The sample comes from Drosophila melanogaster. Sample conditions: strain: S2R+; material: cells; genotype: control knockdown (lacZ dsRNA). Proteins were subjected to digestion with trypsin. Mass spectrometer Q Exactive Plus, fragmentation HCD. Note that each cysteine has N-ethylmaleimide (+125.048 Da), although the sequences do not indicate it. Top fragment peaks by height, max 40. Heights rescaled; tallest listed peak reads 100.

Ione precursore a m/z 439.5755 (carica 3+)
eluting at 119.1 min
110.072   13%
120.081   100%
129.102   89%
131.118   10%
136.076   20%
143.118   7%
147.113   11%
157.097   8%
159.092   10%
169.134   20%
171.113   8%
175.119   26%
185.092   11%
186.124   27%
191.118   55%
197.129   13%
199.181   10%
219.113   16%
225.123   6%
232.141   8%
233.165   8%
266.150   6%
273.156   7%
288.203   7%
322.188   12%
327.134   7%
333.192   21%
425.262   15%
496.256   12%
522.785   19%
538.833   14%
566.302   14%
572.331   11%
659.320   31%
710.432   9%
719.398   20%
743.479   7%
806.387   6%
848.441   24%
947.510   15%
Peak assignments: imm F at 120.081 | b2 at 186.124 | y1 at 175.119 | y6 at 848.441 | y5 at 719.398 | internal-PV-CO at 169.134 | y8++ at 522.785 | y7 at 947.510 | y3 at 425.262 | y9++ at 566.302 | internal-PV at 197.129 | imm H at 110.072 | y4 at 572.331 | internal-SP at 185.092 | internal-SP-CO at 157.097 | b3 at 273.156 | y2 at 288.203
Sequence: GKSPVEFFHLR
Reliability: secure
Monoisotopic mass: 1315.7037 Da; Intensity explained: 48%; Backbone bonds with an ion: 9 of 10; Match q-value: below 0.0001; Source protein: Protein flightless-1 (fliI, Q24020); Protein positions: 1035-1045; Taxon: Drosophila melanogaster; Precursor neutral mass: 1315.705 Da; Order not fixed by the main ion series: G1-K2